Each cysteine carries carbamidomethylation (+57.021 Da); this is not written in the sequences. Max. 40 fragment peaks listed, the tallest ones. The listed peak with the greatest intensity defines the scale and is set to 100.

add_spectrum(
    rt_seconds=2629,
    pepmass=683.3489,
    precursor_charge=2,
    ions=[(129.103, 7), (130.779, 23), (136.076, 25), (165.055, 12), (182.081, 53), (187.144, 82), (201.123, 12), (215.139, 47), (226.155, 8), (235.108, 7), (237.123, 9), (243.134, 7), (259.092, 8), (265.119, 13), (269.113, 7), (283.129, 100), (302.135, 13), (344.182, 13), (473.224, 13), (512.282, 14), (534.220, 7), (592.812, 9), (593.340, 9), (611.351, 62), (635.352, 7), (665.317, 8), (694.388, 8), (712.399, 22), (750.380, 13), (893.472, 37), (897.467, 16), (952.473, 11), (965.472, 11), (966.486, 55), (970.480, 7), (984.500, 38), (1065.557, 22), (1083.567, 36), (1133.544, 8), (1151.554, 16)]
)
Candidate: TLEEPKQASVTY [0.99]
Modifications: none
Calculated mass: 1364.6824 Da
Bond coverage: 7 of 11
Protein match: Syndecan-3 (SDC3, O75056)
Position in protein: 420-431
Taxon: Homo sapiens
Measured neutral mass: 1364.683 Da
Fragment matches: 182.081 (y1), 283.129 (y2), 893.472 (y8), 1151.554 (y10), 215.139 (b2), 344.182 (b3), 473.224 (b4), 897.467 (b8), 984.500 (b9), 1083.567 (b10), 592.812 (b11^2), 265.119 (y2-H2O), 1133.544 (y10-H2O), 966.486 (b9-H2O), 1065.557 (b10-H2O), 187.144 (a2), 201.123 (int VT), 226.155 (int PK), 243.134 (int LE), 259.092 (int EE), 512.282 (int PKQAS), 611.351 (int PKQASV), 136.076 (imm(Y))

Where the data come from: Source species: Homo sapiens. Protease: none. Note that the instrument was Q Exactive HF.